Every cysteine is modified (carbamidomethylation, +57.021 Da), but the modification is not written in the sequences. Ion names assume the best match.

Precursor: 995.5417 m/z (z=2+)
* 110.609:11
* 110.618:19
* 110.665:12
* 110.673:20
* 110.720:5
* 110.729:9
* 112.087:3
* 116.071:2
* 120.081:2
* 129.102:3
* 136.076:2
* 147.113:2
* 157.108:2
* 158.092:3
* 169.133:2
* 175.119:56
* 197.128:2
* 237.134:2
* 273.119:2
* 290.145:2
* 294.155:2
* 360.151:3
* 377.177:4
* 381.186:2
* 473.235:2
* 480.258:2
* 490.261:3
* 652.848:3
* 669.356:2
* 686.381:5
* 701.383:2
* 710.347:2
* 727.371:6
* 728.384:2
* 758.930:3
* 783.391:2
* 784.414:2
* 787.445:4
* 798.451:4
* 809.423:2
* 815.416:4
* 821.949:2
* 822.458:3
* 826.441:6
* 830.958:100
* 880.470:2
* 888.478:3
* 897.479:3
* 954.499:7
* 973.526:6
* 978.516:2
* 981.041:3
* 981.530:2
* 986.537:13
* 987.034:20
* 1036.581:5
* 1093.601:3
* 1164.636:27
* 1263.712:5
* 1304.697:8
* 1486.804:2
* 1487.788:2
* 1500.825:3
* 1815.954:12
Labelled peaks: y1 at 175.119; y2 at 290.145; y3 at 377.177; y4 at 490.261; y6 at 686.381; y8 at 897.479; y9 at 954.499; y11 at 1164.636; y12 at 1263.712; y14²⁺ at 758.930; y15²⁺ at 787.445; y16²⁺ at 830.958; y17²⁺ at 888.478; b7 at 727.371; b8 at 826.441; b10 at 1036.581; b11 at 1093.601; b13 at 1304.697; b13²⁺ at 652.848; b14²⁺ at 701.383; b15 at 1500.825; b18 at 1815.954; y1-H2O at 157.108; y1-NH3 at 158.092; y2-NH3 at 273.119; y3-NH3 at 360.151; y4-NH3 at 473.235; y6-NH3 at 669.356; y7-NH3 at 783.391; y16-H2O²⁺ at 821.949; b2-H2O at 197.128; b7-NH3 at 710.347; b8-NH3 at 809.423; b16-H2O²⁺ at 798.451; prec-H2O²⁺ at 986.537; prec-NH3²⁺ at 987.034; imm. R-NH3 at 112.087
Possible sequences:
* ITDSGPRVPIGPNPVLSDR: 99%
Elemental formula: C86H144N26O28 | Calculated monoisotopic mass: 1989.0643 Da | Explained intensity: 73% | Bonds covered: 14 of 18 | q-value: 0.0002 | Observed mass: 1989.069 Da

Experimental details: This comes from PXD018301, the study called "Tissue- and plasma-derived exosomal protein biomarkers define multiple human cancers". The study covers Homo sapiens and Mus musculus. Protease for the digest: trypsin. The fragmentation method was HCD.